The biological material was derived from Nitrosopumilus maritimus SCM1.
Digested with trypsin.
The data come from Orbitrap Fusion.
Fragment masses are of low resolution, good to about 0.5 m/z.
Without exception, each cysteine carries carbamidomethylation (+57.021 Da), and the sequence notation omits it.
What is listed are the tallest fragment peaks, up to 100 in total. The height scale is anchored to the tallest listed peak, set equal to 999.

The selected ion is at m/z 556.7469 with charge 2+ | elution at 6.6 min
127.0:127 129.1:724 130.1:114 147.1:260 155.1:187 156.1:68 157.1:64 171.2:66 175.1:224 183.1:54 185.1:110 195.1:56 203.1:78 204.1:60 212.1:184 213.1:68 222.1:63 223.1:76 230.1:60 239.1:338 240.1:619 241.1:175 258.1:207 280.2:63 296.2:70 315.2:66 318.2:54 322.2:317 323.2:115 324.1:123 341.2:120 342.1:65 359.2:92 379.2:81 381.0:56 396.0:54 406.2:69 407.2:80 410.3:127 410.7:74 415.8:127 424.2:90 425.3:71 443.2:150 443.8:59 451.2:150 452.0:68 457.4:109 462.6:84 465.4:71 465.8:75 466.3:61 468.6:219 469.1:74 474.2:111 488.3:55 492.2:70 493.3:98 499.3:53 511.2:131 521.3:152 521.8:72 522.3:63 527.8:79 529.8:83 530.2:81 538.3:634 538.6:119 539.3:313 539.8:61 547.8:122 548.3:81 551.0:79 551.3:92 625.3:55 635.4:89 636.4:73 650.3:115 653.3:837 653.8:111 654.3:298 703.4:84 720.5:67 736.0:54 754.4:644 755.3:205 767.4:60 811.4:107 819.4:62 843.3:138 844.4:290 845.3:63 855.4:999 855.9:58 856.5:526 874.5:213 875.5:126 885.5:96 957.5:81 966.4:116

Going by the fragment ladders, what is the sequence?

For the precursor at m/z 556.7469 in charge state 2+, the neutral mass is 1111.479 Da.

y ladder (C-terminus first), start = water + proton (19.018):
y1 175.1: +156.1 = R
y2 322.2: +147.1 = F
y3 451.2: +129.0 = E
y4 538.3: +87.1 = S
y5 653.3: +115.0 = D
y6 754.4: +101.1 = T
y7 855.4: +101.0 = T
MH+ minus the last y ion: 257.1 = a gap that could be A + W, or C(+57.02) + P, or E + K/Q, or R + T

b ladder (N-terminus first), start = proton (1.007):
b2 258.1: +257.1 = a gap that could be A + W, or C(+57.02) + P, or E + K/Q, or R + T
b3 359.2: +101.1 = T

That gives [257.1]TTDSEFR; these steps do not settle the rest.

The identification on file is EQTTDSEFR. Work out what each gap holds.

257.1 Da is EQ, whose residues add up to 257.101.
Peptide mass: 1111.478 Da (calculated).

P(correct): 99%
Assigned peaks:
175.1: y1+
230.1: a2+
240.1: b2-H2O+
258.1: b2+
322.2: y2+
341.2: b3-H2O+
359.2: b3+
443.2: b4-NH3+
451.2: y3+
492.2: y8++
521.3: y4-NH3+
538.3: y4+
547.8: precursor-H2O++
653.3: y5+
754.4: y6+
755.3: y6+ 13C
855.4: y7+
966.4: y8-NH3+